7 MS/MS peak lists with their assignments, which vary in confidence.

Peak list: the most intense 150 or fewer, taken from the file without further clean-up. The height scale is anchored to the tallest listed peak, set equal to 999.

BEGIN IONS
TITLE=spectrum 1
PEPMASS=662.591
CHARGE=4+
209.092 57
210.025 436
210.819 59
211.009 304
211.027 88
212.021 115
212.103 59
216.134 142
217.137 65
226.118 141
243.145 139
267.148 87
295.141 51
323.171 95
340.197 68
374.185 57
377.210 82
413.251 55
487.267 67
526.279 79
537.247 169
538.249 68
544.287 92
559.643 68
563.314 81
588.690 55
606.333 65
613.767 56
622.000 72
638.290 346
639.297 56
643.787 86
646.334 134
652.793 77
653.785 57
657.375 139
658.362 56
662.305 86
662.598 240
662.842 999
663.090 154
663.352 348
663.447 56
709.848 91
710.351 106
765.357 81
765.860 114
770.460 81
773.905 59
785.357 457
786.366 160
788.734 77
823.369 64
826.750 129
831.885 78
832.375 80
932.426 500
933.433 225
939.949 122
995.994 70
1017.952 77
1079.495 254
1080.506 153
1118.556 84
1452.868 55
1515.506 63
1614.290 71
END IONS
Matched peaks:
m/z 212.103: internal PN
m/z 216.134: internal SK
m/z 243.145: internal NK
m/z 267.148: b(3)-H2O+
m/z 295.141: internal FF
m/z 340.197: internal PNK
m/z 374.185: internal NKM
m/z 377.210: y(3)+
m/z 413.251: b(4)+
m/z 487.267: internal LNKM
m/z 526.279: b(5)-H2O+
m/z 537.247: y(4)+
m/z 538.249: y(4)+ 13C
m/z 544.287: b(5)+
m/z 606.333: b(11)-H2O++
m/z 638.290: y(5)+
m/z 639.297: y(5)+ 13C
m/z 657.375: b(6)+
m/z 662.598: precursor++++
m/z 709.848: y(11)++
m/z 710.351: y(11)++ 13C
m/z 765.357: y(12)-H2O++
m/z 765.860: y(12)-NH3++
m/z 770.460: b(7)+
m/z 785.357: y(6)+
m/z 786.366: y(6)+ 13C
m/z 823.369: y(13)-NH3++
m/z 831.885: y(13)++
m/z 832.375: y(13)++ 13C
m/z 932.426: y(7)+
m/z 933.433: y(7)+ 13C
m/z 995.994: y(16)++
m/z 1079.495: y(8)+
m/z 1080.506: y(8)+ 13C
Rank 1: GLNKMILSKDEPNKFFFTC[Carbamidomethyl]TTR
Match confidence: very strong, 99%
Modified residues: carbamidomethylation on C19; Monoisotopic mass: 2646.3298 Da; Matched intensity: 51%

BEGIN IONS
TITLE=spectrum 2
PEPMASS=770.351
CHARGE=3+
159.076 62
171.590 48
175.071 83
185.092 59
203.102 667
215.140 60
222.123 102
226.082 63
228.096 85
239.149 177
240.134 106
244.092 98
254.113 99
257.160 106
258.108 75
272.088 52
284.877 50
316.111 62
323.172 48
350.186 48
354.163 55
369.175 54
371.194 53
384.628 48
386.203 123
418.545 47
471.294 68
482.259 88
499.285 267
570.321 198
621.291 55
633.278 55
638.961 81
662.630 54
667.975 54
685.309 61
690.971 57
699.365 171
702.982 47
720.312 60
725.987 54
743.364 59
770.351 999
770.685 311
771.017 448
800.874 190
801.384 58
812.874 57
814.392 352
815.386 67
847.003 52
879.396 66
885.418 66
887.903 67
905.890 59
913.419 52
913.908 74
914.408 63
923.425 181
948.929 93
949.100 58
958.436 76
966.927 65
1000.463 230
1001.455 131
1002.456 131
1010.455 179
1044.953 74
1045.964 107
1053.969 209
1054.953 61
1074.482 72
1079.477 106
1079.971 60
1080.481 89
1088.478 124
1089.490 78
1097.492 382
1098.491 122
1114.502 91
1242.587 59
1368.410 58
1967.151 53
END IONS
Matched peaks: no assignments
Rank 1: not identified

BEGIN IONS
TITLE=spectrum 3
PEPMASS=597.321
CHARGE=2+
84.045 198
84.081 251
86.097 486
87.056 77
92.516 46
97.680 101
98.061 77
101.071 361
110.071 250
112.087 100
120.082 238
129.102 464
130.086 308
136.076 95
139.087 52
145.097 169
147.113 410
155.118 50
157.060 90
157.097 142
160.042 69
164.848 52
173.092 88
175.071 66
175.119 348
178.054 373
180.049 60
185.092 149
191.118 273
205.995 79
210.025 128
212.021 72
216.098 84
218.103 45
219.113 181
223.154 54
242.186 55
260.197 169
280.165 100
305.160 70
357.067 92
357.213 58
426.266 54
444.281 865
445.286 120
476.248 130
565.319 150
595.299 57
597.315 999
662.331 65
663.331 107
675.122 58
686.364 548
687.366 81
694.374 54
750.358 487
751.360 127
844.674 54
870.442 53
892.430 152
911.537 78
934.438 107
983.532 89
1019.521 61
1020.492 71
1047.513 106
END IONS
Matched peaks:
m/z 84.081: imm K-NH3
m/z 86.097: imm L/I
m/z 112.087: imm R-NH3
m/z 120.082: imm F
m/z 129.102: y(1)-H2O+
m/z 130.086: y(1)-NH3+
m/z 147.113: y(1)+
m/z 191.118: a(2)+
m/z 219.113: b(2)+
m/z 242.186: y(2)-H2O+
m/z 260.197: y(2)+
m/z 426.266: y(4)-H2O+
m/z 444.281: y(4)+
m/z 445.286: y(4)+ 13C
m/z 565.319: precursor-CH4SO++
m/z 597.315: precursor++
m/z 686.364: b(6)-CH4SO+
m/z 687.366: b(6)-CH4SO+ 13C
m/z 750.358: b(6)+
m/z 751.360: b(6)+ 13C
m/z 870.442: b(8)-CH4SO+
m/z 911.537: y(8)-CH4SO+
m/z 934.438: b(8)+
m/z 983.532: b(9)-CH4SO+
Rank 1: AFIM[Oxidation]RDPSLK
Match confidence: very strong, 99%
Modified residues: oxidation on M4; Monoisotopic mass: 1192.6274 Da; Matched intensity: 59%

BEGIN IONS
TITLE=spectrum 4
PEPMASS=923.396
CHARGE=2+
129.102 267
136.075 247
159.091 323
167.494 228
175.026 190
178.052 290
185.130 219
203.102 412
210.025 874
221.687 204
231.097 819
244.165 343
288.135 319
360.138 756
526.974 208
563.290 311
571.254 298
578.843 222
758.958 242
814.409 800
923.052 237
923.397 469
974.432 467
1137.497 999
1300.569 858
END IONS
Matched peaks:
m/z 129.102: y(1)-H2O+
m/z 136.075: imm Y
m/z 159.091: imm W
m/z 203.102: a(2)+
m/z 231.097: b(2)+
m/z 244.165: y(2)+
m/z 360.138: b(3)+
m/z 571.254: internal PLC[Carbamidomethyl]AE
m/z 814.409: y(7)+
m/z 923.397: precursor++
m/z 974.432: y(8)+
m/z 1137.497: y(9)+
m/z 1300.569: y(10)+
Rank 1: TEEWYYC[Carbamidomethyl]PLC[Carbamidomethyl]AEPK
Match confidence: very strong, 99%
Modified residues: carbamidomethylation on C7 and carbamidomethylation on C10; Monoisotopic mass: 1844.7750 Da; Matched intensity: 67%

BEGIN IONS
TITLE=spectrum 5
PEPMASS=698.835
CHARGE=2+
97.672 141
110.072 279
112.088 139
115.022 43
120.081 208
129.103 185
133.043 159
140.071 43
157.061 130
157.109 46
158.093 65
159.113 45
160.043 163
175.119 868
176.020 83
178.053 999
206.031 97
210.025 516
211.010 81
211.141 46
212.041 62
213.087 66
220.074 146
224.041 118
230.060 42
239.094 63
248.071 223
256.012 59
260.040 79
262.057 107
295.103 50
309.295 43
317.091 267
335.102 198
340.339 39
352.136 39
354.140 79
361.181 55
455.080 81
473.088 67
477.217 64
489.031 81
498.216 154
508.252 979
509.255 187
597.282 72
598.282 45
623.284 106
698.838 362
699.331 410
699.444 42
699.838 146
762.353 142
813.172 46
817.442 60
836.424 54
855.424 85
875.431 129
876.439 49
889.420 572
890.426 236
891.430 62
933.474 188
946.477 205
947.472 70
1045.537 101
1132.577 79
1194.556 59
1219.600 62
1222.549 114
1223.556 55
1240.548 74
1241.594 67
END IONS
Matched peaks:
m/z 112.088: imm R-NH3
m/z 120.081: imm F
m/z 133.043: a(1)+
m/z 157.109: y(1)-H2O+
m/z 158.093: y(1)-NH3+
m/z 175.119: y(1)+
m/z 220.074: a(2)+
m/z 230.060: b(2)-H2O+
m/z 248.071: b(2)+
m/z 317.091: b(3)-H2O+
m/z 335.102: b(3)+
m/z 361.181: y(3)+
m/z 508.252: y(4)+
m/z 509.255: y(4)+ 13C
m/z 623.284: y(5)+
m/z 698.838: precursor++
m/z 699.331: precursor++ 13C
m/z 699.838: precursor++ 13C2
m/z 762.353: y(6)-NH3+
m/z 875.431: y(7)-NH3+
m/z 876.439: y(7)-NH3+ 13C
m/z 889.420: b(8)+
m/z 890.426: b(8)+ 13C
m/z 891.430: b(8)+ 13C2
m/z 946.477: y(8)-NH3+
m/z 947.472: y(8)-NH3+ 13C
m/z 1045.537: y(9)-NH3+
m/z 1132.577: y(10)-NH3+
m/z 1194.556: a(11)+
m/z 1219.600: y(11)-NH3+
m/z 1222.549: b(11)+
m/z 1223.556: b(11)+ 13C
Rank 1: C[Carbamidomethyl]SSVAIRDFGER
Match confidence: very strong, 99%
Modified residues: carbamidomethylation on C1; Monoisotopic mass: 1395.6565 Da; Matched intensity: 58%

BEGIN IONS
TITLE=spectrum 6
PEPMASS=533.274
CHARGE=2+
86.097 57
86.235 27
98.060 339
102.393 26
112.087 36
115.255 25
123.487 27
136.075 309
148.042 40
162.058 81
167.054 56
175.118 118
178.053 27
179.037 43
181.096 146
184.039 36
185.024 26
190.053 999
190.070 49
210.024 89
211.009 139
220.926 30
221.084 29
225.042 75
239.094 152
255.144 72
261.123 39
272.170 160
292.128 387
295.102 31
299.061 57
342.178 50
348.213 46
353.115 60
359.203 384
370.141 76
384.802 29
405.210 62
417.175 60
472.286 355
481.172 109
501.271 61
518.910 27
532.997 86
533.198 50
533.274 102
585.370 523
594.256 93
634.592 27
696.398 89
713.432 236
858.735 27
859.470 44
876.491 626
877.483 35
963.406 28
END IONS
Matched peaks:
m/z 86.097: imm L/I
m/z 112.087: imm R-NH3
m/z 136.075: imm Y
m/z 162.058: a(1)+
m/z 175.118: y(1)+
m/z 190.053: b(1)+
m/z 255.144: y(2)-NH3+
m/z 272.170: y(2)+
m/z 292.128: internal YQ
m/z 342.178: y(3)-NH3+
m/z 348.213: y(6)-H2O++
m/z 353.115: b(2)+
m/z 359.203: y(3)+
m/z 405.210: internal YQL
m/z 417.175: b(3)-CH4SO+
m/z 472.286: y(4)+
m/z 481.172: b(3)+
m/z 501.271: precursor-CH4SO++
m/z 533.274: precursor++
m/z 585.370: y(5)+
m/z 594.256: b(4)+
m/z 696.398: y(6)-NH3+
m/z 713.432: y(6)+
m/z 859.470: y(7)-NH3+
m/z 876.491: y(7)+
m/z 877.483: y(7)+ 13C
Rank 1: [Acetyl]-M[Oxidation]YQLLSPR
Match confidence: very strong, 99%
Modified residues: acetylation on the N-terminus and oxidation on M1; Monoisotopic mass: 1064.5325 Da; Matched intensity: 73%

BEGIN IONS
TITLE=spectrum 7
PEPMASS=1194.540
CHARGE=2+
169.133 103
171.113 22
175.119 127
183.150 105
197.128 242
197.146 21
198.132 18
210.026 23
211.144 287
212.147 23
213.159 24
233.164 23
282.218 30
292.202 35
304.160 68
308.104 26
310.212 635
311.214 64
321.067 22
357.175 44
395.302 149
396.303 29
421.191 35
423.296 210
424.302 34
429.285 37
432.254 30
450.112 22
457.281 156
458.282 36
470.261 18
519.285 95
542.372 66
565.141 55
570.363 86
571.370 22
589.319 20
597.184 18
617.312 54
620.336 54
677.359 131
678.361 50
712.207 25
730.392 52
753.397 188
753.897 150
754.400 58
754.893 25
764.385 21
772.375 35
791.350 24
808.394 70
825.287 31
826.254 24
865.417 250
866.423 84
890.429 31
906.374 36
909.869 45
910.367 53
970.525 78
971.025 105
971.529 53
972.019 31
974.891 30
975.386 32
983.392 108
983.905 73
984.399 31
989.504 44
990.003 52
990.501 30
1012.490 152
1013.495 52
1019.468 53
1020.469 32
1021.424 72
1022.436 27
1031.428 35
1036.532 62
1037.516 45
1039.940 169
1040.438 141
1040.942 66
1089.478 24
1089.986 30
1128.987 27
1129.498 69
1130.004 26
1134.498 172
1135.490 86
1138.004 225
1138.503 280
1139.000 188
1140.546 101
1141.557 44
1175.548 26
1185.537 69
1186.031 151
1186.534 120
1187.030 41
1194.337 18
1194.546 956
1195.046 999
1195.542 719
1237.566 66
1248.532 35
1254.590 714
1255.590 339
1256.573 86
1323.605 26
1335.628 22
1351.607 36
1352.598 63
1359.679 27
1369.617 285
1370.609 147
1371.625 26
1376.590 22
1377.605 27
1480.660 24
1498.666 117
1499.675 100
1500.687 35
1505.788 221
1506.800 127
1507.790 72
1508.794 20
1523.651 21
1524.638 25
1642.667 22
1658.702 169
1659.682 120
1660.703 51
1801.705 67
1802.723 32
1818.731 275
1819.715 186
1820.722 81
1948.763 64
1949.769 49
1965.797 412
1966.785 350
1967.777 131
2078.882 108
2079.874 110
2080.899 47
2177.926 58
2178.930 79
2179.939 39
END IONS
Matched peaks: no assignments
Rank 1: unassigned

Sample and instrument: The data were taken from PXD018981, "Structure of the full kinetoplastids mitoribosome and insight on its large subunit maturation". Species listed for the study: Leishmania tarentolae and Trypanosoma cruzi cruzi. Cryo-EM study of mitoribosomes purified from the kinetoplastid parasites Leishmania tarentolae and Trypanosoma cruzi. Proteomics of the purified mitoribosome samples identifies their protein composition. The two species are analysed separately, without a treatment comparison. Proteins precipitated in cold ammonium acetate/methanol, digested with trypsin, analysed by nanoLC-MS/MS on a Q Exactive Plus with EASY-nanoLC 1000, label-free.